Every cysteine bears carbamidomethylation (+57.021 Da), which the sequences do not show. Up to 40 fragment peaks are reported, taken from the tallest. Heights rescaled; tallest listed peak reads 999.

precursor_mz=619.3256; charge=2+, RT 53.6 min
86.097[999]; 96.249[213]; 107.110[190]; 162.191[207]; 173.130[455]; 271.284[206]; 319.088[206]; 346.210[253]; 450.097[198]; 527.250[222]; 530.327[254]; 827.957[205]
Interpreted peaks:
y3 346.210
y5 530.327
a2 173.130
imm(L/I) 86.097
Leading candidate: LSGTDSFAIAQK
Est. probability: 60%
Other contenders: none
Observed mass: 1236.637 Da

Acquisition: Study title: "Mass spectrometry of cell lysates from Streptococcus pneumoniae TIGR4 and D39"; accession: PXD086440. Species listed for the study: Streptococcus pneumoniae TIGR4 and Streptococcus pneumoniae D39. Sample conditions: strain: D39; genotype: wild type; material: cell lysate; extract: size-exclusion fractions 4-5, >10 kDa, SDS-PAGE band. Protease used: trypsin. Instrument for these spectra: Q Exactive HF.